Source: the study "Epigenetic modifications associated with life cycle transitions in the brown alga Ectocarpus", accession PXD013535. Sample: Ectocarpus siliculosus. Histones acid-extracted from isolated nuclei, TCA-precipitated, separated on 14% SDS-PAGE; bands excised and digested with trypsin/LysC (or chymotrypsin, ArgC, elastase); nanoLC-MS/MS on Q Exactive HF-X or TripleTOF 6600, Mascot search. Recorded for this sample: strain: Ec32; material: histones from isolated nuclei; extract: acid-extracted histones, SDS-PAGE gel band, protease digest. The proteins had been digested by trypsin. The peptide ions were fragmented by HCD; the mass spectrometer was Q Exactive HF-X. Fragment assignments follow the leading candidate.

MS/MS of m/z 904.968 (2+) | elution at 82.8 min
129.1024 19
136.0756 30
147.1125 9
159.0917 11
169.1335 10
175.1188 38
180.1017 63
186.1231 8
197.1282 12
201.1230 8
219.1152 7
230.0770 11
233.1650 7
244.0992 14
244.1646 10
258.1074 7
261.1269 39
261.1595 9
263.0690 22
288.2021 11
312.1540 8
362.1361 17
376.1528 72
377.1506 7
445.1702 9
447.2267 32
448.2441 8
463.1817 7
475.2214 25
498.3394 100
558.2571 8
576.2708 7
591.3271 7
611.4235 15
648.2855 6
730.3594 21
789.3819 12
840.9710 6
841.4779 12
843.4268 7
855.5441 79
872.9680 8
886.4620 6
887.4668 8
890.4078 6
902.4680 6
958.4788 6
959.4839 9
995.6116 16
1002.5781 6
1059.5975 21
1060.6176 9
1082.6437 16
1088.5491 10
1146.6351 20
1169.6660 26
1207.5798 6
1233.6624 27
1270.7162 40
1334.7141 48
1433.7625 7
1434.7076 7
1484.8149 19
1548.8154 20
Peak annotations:
175.12 → y1
288.20 → y2
498.34 → y4
611.42 → y5
855.54 → y7
1002.58 → y8
1059.60 → y9
1146.64 → y10
1233.66 → y11
1334.71 → y12
1548.82 → y14
261.13 → b2
376.15 → b3
475.22 → b4
576.27 → b5
1169.67 → y11-CH4SO
1270.72 → y12-CH4SO
1484.81 → y14-CH4SO
197.13 → b2-CH4SO
312.15 → b3-CH4SO
558.26 → b5-H2O
447.23 → a4
872.97 → prec-CH4SO++
201.12 → internal VT
233.17 → internal FL-CO
261.16 → internal FL
263.07 → internal M[Oxidation]D
362.14 → internal M[Oxidation]DV
463.18 → internal M[Oxidation]DVT
Candidates:
1. IM[Oxidation]DVTSSGM[Oxidation]PFLPLLR | 0.99
Mods: oxidation on M2 and oxidation on M9
Molecular formula: C80H133N19O24S2
Share of listed intensity explained: 65%
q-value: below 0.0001
Species: Ectocarpus siliculosus
Measured neutral mass: 1807.921 Da
Residues the ladder does not order: I1-M2, P10-F11, P13-L14